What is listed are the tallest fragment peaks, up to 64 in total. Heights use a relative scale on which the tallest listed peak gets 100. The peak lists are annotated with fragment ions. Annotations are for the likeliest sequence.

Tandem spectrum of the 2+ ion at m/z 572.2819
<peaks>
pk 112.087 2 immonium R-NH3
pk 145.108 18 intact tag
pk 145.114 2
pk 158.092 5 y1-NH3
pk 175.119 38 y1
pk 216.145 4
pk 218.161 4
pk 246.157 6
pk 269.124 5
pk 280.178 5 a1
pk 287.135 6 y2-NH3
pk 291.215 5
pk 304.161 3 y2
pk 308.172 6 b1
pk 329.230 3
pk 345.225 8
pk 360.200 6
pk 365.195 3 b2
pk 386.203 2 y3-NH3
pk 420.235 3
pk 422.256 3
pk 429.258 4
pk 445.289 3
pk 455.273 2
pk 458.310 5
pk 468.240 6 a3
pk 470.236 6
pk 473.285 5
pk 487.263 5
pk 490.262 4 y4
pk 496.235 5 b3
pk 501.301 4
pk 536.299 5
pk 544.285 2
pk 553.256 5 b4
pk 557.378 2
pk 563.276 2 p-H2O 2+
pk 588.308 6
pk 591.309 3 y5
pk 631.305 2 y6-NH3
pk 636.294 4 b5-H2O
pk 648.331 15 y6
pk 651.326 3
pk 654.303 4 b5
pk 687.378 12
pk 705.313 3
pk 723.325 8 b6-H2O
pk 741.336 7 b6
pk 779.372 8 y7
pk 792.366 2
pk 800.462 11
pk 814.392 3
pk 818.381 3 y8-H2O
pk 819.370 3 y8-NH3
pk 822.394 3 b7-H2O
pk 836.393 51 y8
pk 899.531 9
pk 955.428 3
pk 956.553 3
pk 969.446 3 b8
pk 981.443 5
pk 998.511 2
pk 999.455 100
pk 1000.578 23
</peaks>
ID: (itraq4)-YGMGTSVER - confident, 99%
Modified residues: an iTRAQ 4-plex tag on the N-terminus
Calculated mass: 1142.5512 Da
Mass error: -1.7 ppm
Intensity explained: 45%
Backbone bonds with an ion: 8 of 8
Protein match: Pyruvate dehydrogenase E1 component subunit alpha, somatic form, mitochondrial (Pdha1, P35486)
Taxon: Mus musculus
Neutral mass: 1142.549 Da

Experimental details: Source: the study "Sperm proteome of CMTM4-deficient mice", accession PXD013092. Taxonomy: Mus musculus. Recorded for this sample: material: sperm; itraq mix: Cmtm4 knockout and wild type. Proteins were proteolysed with trypsin. Mass spectrometer: Q Exactive.